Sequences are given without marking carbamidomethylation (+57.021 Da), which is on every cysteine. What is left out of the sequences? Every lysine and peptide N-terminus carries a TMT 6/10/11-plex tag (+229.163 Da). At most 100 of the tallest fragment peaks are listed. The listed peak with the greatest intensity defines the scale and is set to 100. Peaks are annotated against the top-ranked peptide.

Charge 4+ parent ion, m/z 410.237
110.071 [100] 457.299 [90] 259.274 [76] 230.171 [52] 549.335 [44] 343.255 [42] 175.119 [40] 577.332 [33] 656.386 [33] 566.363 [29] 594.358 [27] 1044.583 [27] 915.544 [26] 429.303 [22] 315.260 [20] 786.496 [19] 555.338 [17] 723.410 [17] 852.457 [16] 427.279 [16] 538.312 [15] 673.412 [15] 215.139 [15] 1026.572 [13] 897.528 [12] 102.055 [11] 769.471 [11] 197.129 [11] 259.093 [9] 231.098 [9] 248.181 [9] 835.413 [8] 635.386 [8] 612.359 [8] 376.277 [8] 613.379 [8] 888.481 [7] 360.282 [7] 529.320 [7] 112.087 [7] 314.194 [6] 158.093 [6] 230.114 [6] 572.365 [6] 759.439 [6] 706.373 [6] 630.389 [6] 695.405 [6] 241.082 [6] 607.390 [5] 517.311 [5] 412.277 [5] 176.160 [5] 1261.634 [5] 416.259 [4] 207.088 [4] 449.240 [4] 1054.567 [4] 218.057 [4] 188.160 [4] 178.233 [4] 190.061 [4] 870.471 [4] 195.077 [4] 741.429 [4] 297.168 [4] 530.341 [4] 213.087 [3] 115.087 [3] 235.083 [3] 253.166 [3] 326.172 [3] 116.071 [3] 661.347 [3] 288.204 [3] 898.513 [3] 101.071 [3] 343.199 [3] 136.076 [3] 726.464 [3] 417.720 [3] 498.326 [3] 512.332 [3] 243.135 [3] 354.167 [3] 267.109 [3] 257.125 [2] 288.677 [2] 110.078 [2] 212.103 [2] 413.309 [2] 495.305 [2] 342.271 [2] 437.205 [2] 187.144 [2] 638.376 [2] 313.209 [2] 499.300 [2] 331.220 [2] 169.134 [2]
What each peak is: {"175.119": "y1 +R", "331.220": "y2 +R", "572.365": "y4 +QL", "673.412": "y5 +T", "786.496": "y6 +L", "915.544": "y7 +E", "1044.583": "y8 +E", "343.255": "b1 +L", "457.299": "b2 +N", "594.358": "b3 +H", "158.093": "y1-NH3", "313.209": "y2-H2O", "314.194": "y2-NH3", "427.279": "y3-NH3", "555.338": "y4-NH3", "656.386": "y5-NH3", "769.471": "y6-NH3", "897.528": "y7-H2O", "898.513": "y7-NH3", "1026.572": "y8-H2O", "577.332": "b3-NH3", "288.677": "b3-H2O 2+", "706.373": "b4-NH3", "835.413": "b5-NH3", "417.720": "b5-H2O 2+", "315.260": "a1", "429.303": "a2", "566.363": "a3", "187.144": "int LT-CO", "197.129": "int LT-H2O", "212.103": "int TQ-H2O", "215.139": "int LT", "230.114": "int TQ", "231.098": "int EE-CO", "241.082": "int EE-H2O", "243.135": "int EL", "259.093": "int EE", "267.109": "int HE", "343.199": "int LTQ", "499.300": "int TQLR", "101.071": "imm Q", "102.055": "imm E", "110.071": "imm H", "112.087": "imm R-NH3", "230.171": "intact tag"}
Top candidate: LNHEELTQLRR - confident, 99%
Formula: C67[13C]4H121N22[15N]O21
Calculated monoisotopic mass: 1636.9212 Da
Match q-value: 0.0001
Source protein: Putative phosphatase YhcW (yhcW, P54607)
Taxon: Bacillus subtilis
Neutral mass: 1636.919 Da

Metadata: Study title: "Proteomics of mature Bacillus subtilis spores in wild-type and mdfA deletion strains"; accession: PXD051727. Taxon: Bacillus subtilis PY79. Recorded for this sample: strain: PY79; material: mature spores; extract: high pH reversed-phase peptide fraction; fraction: 4. Proteins were subjected to digestion with trypsin. Instrument of acquisition: Orbitrap Fusion.